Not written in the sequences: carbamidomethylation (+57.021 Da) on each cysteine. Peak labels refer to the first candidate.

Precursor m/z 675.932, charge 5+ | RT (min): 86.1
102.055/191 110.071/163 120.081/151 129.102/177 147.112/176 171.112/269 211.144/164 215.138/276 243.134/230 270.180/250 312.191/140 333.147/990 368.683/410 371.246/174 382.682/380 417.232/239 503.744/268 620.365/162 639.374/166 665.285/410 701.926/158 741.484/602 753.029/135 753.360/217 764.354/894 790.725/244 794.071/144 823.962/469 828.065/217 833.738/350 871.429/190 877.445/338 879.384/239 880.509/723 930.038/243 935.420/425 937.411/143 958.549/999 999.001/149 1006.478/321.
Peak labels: y1 +K at 147.112; y7 at 741.484; y7^2 at 371.246; y17^2 at 999.001; y19^3 +EM at 753.029; y20^3 +L at 790.725; y21^3 +E at 833.738; y22^3 +L at 871.429; b6 at 665.285; b6^2 at 333.147; b7 +V at 764.354; b7^2 at 382.682; b8 +L at 877.445; b9 +E at 1006.478; b9^2 at 503.744; y1-H2O at 129.102; a2 at 171.112; a3 at 270.180; PL internal at 211.144; LT internal at 215.138; LE internal at 243.134; PLT internal at 312.191; imm E at 102.055; imm H at 110.071; y19^3 isotope at 753.360
Best hit: PTVHDDVLELEMDELNRHECMAPLTALVK - 0.90
Elemental formula: C144H235N39O48S3; Calculated mass: 3374.6309 Da; Explained intensity: 61%; Cleavages seen: 8 of 28; From protein: DNA-dependent protein kinase catalytic subunit (PRKDC, P78527); Species: Homo sapiens; Neutral mass: 3374.624 Da

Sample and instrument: Sample organism: Homo sapiens. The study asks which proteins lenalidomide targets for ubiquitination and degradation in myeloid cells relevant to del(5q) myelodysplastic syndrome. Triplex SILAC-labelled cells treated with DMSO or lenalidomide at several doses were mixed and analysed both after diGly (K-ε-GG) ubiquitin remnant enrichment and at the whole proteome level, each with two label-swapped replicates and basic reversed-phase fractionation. Conditions of this sample: extract: whole proteome; method: triplex SILAC (light/medium/heavy), basic reversed-phase fractionation, Q Exactive; silac mix: light lenalidomide 1 uM, medium lenalidomide 10 uM, heavy DMSO; fraction: 06. For these spectra the fragmentation method was HCD.